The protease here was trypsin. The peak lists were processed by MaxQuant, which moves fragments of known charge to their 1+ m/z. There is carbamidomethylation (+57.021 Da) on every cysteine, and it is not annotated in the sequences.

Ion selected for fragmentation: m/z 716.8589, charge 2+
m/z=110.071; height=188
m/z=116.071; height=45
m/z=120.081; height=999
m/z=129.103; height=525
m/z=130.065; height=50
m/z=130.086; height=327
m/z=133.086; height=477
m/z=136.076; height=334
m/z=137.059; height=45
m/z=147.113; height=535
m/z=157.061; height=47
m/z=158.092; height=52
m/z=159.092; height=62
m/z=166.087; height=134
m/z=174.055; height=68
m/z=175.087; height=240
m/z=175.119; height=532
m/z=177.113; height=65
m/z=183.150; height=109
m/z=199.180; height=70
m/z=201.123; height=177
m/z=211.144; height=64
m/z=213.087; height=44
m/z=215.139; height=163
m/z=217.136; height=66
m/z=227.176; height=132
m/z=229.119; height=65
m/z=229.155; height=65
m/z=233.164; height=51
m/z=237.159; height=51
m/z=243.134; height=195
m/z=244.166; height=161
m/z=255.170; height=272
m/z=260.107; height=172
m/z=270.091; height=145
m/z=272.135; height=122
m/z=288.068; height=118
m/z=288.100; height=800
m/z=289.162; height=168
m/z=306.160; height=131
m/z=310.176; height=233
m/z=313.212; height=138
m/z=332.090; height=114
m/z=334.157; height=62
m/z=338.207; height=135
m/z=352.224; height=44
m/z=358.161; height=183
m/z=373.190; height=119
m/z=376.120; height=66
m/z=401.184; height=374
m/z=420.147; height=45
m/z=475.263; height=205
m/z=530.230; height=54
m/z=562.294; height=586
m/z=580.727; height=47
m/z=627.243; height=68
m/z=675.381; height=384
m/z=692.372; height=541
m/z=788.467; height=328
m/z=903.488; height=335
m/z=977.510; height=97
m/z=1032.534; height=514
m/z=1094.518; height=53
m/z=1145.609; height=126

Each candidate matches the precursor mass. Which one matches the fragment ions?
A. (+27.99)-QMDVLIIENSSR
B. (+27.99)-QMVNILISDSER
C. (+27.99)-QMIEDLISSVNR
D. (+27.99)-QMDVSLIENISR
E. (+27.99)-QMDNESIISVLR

Answer: C
Matched b and y ion counts: 4 for A, 4 for B, 13 for C, 4 for D and 4 for E.

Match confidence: 0.90
Assigned peaks: 288.100 [b2], 562.294 [y5], 175.119 [y1], 1032.534 [y9], 675.381 [y6], 401.184 [b3], 903.488 [y8], 788.467 [y7], 475.263 [y4], 358.161 [IED internal], 260.107 [a2], 289.162 [y2], 270.091 [b2-H2O], 1145.609 [y10], 272.135 [y2-NH3], 373.190 [a3], 627.243 [b5-H2O], 530.230 [b4], 158.092 [y1-NH3], 157.061 [b1]